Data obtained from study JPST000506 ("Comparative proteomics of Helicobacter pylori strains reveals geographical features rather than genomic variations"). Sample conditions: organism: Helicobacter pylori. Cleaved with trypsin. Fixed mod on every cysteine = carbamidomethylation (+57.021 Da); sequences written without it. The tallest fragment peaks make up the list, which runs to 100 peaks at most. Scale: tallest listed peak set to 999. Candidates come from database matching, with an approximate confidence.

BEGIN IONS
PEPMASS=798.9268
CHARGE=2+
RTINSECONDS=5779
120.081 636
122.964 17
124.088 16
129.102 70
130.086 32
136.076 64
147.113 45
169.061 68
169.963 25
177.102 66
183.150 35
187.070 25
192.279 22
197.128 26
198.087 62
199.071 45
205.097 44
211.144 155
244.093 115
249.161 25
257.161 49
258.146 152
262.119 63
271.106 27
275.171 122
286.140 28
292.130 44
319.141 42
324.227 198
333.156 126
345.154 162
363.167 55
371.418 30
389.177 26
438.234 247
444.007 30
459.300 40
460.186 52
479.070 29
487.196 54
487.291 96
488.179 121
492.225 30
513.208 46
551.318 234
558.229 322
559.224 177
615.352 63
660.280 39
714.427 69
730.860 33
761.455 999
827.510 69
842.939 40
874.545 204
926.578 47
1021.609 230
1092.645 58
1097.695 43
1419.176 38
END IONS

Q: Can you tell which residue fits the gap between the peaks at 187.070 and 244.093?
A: The gap equals 57.023 and corresponds to glycine (G), which has a residue mass of 57.021.

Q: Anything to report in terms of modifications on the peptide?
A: No modification to report.

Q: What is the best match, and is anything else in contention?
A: EGGFNAFIPLLYQK
Estimated probability: 99%
Also possible: none

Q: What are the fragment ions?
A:
imm. F 120.081
y(1)-H2O 129.102
y(1)-NH3 130.086
imm. Y 136.076
y(1) 147.113
b(2)-H2O 169.061
GF-CO internal 177.102
IP-CO internal 183.150
b(2) 187.070
GF internal 205.097
IP internal 211.144
b(3) 244.093
y(2)-H2O 257.161
y(2)-NH3 258.146
FN internal 262.119
y(2) 275.171
YQ internal 292.130
GFN internal 319.141
IPL internal 324.227
FNA internal 333.156
y(3) 438.234
b(5)-H2O 487.196
PLLY internal 487.291
b(5)-NH3 488.179
y(4) 551.318
b(6)-H2O 558.229
b(6)-H2O M+1 559.224
PLLYQ internal 615.352
y(6) 761.455
y(7) 874.545
y(8) 1021.609
y(9) 1092.645

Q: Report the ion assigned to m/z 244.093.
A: You are looking at b(3) at m/z 244.093, which corresponds to the first 3 residues (EGG), charge 1+.

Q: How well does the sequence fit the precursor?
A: Calculated m/z 798.9247 implies an error of +2.7 ppm.

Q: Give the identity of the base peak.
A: At m/z 761.455 the ion is y(6), which denotes the last 6 residues (PLLYQK), charge 1+.

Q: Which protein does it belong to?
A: Aminodeoxyfutalosine synthase (mqnE_1, A0AAD1G3H0, Helicobacter pylori), residues 255 to 268 (shared; other genes: 2).